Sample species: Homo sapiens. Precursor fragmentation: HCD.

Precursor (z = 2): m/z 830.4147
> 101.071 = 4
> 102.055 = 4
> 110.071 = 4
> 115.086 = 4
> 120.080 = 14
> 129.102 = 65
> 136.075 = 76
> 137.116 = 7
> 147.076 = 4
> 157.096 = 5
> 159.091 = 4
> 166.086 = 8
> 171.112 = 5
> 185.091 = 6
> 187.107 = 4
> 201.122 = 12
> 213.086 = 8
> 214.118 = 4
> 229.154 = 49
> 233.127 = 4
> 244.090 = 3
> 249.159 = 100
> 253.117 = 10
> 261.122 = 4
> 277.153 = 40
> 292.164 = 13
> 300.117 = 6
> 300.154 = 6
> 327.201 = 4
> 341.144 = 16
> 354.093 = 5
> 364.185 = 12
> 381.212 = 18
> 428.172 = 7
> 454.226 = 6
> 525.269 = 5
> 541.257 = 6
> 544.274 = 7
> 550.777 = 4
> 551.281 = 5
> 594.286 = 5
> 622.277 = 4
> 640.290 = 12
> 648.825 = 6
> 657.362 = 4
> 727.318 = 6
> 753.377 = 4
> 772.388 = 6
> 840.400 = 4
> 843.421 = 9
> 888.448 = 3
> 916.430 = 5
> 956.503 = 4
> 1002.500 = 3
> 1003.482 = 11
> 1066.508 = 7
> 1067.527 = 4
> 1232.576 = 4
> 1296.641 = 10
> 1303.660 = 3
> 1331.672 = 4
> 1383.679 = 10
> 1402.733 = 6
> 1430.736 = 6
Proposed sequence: YISPDQLADLYKSF
Confidence: secure, 99%
Close rivals: nothing close
PTMs: none
Monoisotopic mass: 1658.8192 Da
Share of listed intensity explained: 64%
Backbone bonds with an ion: 10 of 13
Protein match: Alpha-enolase (ENO1, P06733)
Residues: 270-283
Observed mass: 1658.815 Da
Marked peaks: 166.086 = y1; 253.117 = y2; 381.212 = y3; 544.274 = y4; 657.362 = y5; 772.388 = y6; 843.421 = y7; 956.503 = y8; 1296.641 = y11; 648.825 = y11^2+; 1383.679 = y12; 277.153 = b2; 364.185 = b3; 888.448 = b8; 1067.527 = y9-17; 249.159 = a2; 157.096 = internal-SP-28; 185.091 = internal-SP; 201.122 = internal-IS; 213.086 = internal-PD; 244.090 = internal-DQ; 292.164 = internal-YK; 300.117 = internal-SPD; 300.154 = internal-LAD; 341.144 = internal-PDQ; 428.172 = internal-SPDQ; 454.226 = internal-PDQL; 525.269 = internal-PDQLA; 640.290 = internal-PDQLAD; 101.071 = imm(Q); 120.080 = imm(F); 136.075 = imm(Y)